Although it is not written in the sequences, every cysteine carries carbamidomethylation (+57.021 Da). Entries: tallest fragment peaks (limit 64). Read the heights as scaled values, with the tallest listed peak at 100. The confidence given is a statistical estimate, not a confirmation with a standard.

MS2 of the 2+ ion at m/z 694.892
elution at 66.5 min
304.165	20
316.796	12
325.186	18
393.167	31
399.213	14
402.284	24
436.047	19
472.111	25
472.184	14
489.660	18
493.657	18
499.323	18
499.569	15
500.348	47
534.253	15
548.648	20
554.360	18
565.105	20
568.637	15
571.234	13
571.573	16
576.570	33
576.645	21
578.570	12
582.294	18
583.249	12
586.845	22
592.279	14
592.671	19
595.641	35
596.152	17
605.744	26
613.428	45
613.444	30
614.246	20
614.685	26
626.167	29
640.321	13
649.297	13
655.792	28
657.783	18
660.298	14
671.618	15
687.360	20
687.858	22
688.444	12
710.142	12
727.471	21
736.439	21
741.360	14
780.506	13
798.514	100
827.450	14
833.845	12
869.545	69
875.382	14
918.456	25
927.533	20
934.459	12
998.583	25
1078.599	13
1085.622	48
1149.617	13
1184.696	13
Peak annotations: y4 500.35, y5 +L 613.44, y6 +N 727.47, y7 +A 798.51, y8 +A 869.55, y9 +E 998.58, y10 +S 1085.62, y11 +V 1184.70, b3 +GFV 304.17
Best candidate: GFVSEAANLVLLR
Confidence: 99%
Mods: none
Molecular formula: C63H105N17O18
Monoisotopic mass: 1387.7823 Da
Intensity explained: 27%
Cleavages seen: 8 of 12
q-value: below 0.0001

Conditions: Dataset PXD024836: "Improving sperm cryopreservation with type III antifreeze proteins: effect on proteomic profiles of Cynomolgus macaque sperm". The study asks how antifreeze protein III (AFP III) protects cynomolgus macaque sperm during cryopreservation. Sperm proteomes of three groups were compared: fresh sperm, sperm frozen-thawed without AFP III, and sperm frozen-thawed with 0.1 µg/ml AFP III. Experimental condition: organism: Macaca fascicularis; material: sperm. The peptides come from proteins digested with trypsin. The mass spectrometer used for acquisition was timsTOF Pro.